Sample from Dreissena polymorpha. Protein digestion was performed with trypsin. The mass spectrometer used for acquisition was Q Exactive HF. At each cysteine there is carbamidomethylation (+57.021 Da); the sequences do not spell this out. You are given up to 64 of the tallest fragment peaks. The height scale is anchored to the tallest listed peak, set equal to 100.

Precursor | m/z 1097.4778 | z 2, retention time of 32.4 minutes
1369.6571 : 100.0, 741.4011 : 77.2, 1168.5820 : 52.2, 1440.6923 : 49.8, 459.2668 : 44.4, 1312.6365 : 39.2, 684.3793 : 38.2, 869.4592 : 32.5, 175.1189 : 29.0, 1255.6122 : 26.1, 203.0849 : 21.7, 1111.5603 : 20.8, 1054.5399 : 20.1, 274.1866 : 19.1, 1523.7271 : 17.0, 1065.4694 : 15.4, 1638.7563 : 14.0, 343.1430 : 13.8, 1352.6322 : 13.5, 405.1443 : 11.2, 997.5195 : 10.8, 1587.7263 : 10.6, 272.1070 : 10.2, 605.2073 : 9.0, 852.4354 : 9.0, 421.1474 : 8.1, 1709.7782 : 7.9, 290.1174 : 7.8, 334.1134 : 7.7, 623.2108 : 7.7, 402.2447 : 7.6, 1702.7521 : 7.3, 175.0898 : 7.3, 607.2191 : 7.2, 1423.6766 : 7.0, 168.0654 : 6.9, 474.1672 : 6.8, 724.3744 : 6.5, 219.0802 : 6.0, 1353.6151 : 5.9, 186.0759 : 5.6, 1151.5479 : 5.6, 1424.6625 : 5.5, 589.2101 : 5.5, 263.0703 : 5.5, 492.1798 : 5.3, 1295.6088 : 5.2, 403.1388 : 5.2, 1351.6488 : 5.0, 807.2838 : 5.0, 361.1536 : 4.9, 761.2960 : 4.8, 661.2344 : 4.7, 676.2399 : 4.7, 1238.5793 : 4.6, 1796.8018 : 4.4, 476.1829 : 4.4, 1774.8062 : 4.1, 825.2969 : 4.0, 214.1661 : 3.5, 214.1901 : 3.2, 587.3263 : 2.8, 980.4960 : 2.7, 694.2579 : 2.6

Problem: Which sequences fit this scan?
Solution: MAMSADM[Oxidation]AGGSGGGQQGPQGQVR, probability 95%

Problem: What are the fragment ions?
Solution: 1369.6571 is y(15) | 741.4011 is y(7) | 1168.5820 is y(12) | 1440.6923 is y(16) | 459.2668 is y(4) | 1312.6365 is y(14) | 684.3793 is y(6) | 869.4592 is y(8) | 175.1189 is y(1) | 1255.6122 is y(13) | 203.0849 is b(2) | 1111.5603 is y(11) | 1054.5399 is y(10) | 274.1866 is y(2) | 1523.7271 is y(17)-CH4SO | 1065.4694 is precursor-CH4SO 2+ | 1638.7563 is y(18)-CH4SO | 1352.6322 is y(15)-NH3 | 405.1443 is int(MSAD) | 997.5195 is y(9) | 1587.7263 is y(17) | 272.1070 is int(AMS-H2O) | 852.4354 is y(8)-NH3 | 290.1174 is int(AMS) | 402.2447 is y(3) | 1702.7521 is y(18) | 175.0898 is a(2) | 607.2191 is b(6) | 1423.6766 is y(16)-NH3 | 724.3744 is y(7)-NH3 | 219.0802 is int(MS) | 1151.5479 is y(12)-NH3 | 589.2101 is b(6)-H2O | 263.0703 is int(DM[Oxidation]) | 1295.6088 is y(14)-NH3 | 1351.6488 is y(15)-H2O | 807.2838 is b(8)-H2O | 361.1536 is int(AMSA) | 761.2960 is b(8)-CH4SO | 1238.5793 is y(13)-NH3 | 825.2969 is b(8) | 587.3263 is y(5) | 980.4960 is y(9)-NH3

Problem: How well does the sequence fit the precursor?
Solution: By calculation the m/z is 1097.4753, which means an error of +2.2 ppm.